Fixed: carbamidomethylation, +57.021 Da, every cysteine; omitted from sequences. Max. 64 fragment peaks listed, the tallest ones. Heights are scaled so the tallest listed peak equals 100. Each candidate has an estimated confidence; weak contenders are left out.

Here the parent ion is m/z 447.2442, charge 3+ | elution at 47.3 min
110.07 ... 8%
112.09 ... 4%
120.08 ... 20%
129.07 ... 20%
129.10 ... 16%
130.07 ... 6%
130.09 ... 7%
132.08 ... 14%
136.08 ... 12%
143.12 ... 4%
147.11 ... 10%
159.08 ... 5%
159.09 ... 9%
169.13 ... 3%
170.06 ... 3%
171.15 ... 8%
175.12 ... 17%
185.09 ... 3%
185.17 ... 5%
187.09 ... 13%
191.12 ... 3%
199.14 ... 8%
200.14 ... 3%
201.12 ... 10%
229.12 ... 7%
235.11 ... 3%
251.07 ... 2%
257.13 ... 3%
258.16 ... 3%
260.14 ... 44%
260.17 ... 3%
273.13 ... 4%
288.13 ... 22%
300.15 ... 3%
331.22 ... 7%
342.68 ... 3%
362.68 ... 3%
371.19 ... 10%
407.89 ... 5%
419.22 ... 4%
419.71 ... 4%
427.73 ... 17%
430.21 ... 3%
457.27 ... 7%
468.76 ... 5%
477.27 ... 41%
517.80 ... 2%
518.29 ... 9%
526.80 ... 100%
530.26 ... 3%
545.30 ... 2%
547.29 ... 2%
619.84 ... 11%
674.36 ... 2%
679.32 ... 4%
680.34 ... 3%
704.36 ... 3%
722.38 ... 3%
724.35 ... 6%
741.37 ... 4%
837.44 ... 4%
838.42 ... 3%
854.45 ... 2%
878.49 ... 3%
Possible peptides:
1) TWVVLGHSERR (confident, 99%)
Monoisotopic mass: 1338.7157 Da
Bonds covered: 9 of 10
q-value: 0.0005
Peptide ends: one end was not made by the enzyme
Matched peaks: y1 +R = 175.12, y2 +R = 331.22, y4 +SE = 547.29, y5^2+ +H = 342.68, y6 +G = 741.37, y6^2+ = 371.19, y7 +L = 854.45, y7^2+ = 427.73, y8^2+ +V = 477.27, y9^2+ +V = 526.80, y10^2+ +W = 619.84, b2 +TW = 288.13, y4-NH3 = 530.26, y6-NH3 = 724.35, y6-NH3^2+ = 362.68, y7-NH3 = 837.44, y7-NH3^2+ = 419.22, y8-NH3^2+ = 468.76, y9-H2O^2+ = 517.80, y9-NH3^2+ = 518.29, a2 = 260.14, VV-CO internal = 171.15, VV internal = 199.14, Imm-H = 110.07, Imm-R-NH3 = 112.09, Imm-W = 159.09

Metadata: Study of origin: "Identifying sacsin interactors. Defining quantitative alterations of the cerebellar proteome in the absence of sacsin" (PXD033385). Organisms in this study: Homo sapiens and Mus musculus. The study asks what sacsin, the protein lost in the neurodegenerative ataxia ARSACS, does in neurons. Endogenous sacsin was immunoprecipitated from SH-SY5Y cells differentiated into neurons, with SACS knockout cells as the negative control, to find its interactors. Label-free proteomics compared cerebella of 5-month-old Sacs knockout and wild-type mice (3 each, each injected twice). The sample: strain: C57BL/6; material: cerebellum; genotype: wild type; extract: whole tissue lysate (8 M urea); method: Orbitrap Exploris 480. Proteolysis: trypsin. Method used for fragmentation: HCD.